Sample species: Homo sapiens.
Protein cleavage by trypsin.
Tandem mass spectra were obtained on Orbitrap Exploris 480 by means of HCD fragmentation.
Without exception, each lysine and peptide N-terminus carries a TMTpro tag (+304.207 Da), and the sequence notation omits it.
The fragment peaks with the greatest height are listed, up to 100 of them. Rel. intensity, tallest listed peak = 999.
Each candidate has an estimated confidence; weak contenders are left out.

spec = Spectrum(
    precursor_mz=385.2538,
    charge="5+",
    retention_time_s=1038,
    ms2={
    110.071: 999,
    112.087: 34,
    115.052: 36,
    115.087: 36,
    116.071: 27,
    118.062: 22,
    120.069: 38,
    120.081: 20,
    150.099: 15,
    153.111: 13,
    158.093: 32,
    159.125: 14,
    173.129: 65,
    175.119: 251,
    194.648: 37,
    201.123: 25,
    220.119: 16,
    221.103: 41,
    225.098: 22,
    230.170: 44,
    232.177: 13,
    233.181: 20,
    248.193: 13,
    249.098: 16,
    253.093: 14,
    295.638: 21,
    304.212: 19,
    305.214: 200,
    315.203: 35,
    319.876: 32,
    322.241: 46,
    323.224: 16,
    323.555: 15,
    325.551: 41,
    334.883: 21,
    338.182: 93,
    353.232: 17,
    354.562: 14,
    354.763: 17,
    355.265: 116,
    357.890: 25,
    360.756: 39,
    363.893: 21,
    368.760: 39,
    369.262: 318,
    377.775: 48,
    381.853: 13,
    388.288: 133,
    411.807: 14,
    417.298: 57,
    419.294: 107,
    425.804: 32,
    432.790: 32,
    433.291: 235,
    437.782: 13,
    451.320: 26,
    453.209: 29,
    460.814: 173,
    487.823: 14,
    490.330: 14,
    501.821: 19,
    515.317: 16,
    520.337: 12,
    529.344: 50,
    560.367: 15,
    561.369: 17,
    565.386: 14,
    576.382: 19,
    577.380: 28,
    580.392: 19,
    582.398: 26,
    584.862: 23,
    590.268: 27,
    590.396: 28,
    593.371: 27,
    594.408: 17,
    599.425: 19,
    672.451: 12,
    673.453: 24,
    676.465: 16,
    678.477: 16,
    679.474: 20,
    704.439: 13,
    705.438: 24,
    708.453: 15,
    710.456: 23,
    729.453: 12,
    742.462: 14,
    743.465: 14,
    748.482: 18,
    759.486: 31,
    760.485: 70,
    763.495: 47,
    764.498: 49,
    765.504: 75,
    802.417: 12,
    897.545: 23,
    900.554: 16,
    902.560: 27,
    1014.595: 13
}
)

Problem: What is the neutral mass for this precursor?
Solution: That works out to 1921.233 Da: (m/z − 1.00728) × 5.

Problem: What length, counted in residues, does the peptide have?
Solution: It has 8 residues.

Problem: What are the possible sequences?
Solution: KQHSLLKR
Confidence in the match: 99%

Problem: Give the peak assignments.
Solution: 110.071 [imm. H], 369.262 [b1++], 175.119 [y1], 433.291 [b2++], 305.214 [tag ion], 460.814 [y5++], 338.182 [internal-HSL], 173.129 [internal-SL-CO], 417.298 [y4++], 529.344 [y6++], 360.756 [y3++], 112.087 [imm. R-NH3], 158.093 [y1-NH3], 590.396 [y2-NH3], 593.371 [y7++], 201.123 [internal-SL], 584.862 [y7-NH3++], 225.098 [internal-HS], 363.893 [b4+++], 334.883 [b3+++], 304.212 [y2++], 501.821 [b3++], 353.232 [y6+++], 381.853 [p-NH3^5], 520.337 [y6-H2O++]

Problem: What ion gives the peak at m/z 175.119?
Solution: The ion y1 gives the peak at m/z 175.119; it corresponds to the last residue (R), charge 1+.

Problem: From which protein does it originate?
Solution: Small ribosomal subunit protein uS19 (RPS15, P62841), residues 52 to 59.

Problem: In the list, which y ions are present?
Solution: y1, y2, y3, y4, y5, y6 and y7.

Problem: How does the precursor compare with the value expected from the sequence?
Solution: Referenced to the computed m/z of 385.2554, the error is -4.2 ppm.